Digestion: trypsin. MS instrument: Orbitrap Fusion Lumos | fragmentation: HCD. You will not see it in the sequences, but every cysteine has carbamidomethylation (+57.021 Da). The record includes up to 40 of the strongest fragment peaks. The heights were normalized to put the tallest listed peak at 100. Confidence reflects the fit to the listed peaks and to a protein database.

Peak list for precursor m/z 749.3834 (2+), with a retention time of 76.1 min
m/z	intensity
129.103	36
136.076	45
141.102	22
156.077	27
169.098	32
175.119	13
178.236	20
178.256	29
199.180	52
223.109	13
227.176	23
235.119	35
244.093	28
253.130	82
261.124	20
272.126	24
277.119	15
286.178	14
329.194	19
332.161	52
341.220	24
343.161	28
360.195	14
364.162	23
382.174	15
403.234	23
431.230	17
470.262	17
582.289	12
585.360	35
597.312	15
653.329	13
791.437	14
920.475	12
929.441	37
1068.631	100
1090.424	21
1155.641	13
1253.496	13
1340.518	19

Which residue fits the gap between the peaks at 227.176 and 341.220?
The residue matching the gap of 114.044 is asparagine (N), residue mass 114.043.

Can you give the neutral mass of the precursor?
1496.752 Da [(m/z − 1.00728) × 2].

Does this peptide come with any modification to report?
No, nothing to report.

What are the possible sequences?
IINEVFEATVEPH - confident, 99%

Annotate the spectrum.
156.077 [y1]; 199.180 [a2]; 227.176 [b2]; 235.119 [y2-H2O]; 253.130 [y2]; 341.220 [b3]; 343.161 [internal-NEV]; 364.162 [y3-H2O]; 382.174 [y3]; 470.262 [b4]; 582.289 [y5]; 653.329 [y6]; 929.441 [y8]